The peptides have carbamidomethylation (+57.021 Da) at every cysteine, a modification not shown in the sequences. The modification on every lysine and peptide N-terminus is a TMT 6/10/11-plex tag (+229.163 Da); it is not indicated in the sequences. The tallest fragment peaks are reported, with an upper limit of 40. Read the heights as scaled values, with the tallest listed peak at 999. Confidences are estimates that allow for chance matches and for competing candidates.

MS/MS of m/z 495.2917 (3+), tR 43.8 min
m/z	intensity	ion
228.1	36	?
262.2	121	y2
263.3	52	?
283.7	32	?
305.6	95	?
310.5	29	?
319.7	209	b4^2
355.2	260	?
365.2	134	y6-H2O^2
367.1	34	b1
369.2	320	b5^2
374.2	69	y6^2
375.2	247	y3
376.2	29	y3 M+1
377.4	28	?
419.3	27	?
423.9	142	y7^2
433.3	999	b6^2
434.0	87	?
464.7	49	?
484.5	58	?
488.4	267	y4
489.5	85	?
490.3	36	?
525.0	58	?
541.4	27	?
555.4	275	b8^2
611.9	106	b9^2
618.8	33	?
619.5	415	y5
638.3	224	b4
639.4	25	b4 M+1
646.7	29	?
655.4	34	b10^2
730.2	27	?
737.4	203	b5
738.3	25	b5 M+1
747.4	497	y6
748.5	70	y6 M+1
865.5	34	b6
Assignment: HTGLVQMLLSR
How sure: 0.99
Other possibilities: none found
Chemical formula: C62[13C]4H115N18[15N]O17S | Calculated monoisotopic mass: 1482.8544 Da | Share of listed intensity explained: 81% | Backbone bonds with an ion: 8 of 10 | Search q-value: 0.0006 | Precursor neutral mass: 1482.853 Da | Stretches of unproven order: T2-L4

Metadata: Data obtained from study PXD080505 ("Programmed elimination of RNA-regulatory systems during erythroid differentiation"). Species listed for the study: Homo sapiens and Mus musculus. Conditions of this sample: material: sorted blood reticulocytes; method: TMT multiplexed, SPS-MS3 with FAIMS; fraction: BPRP fraction 10. Protease for the digest: trypsin. MS2 fragmentation method: CID. Fragment m/z values are accurate only to about 0.5.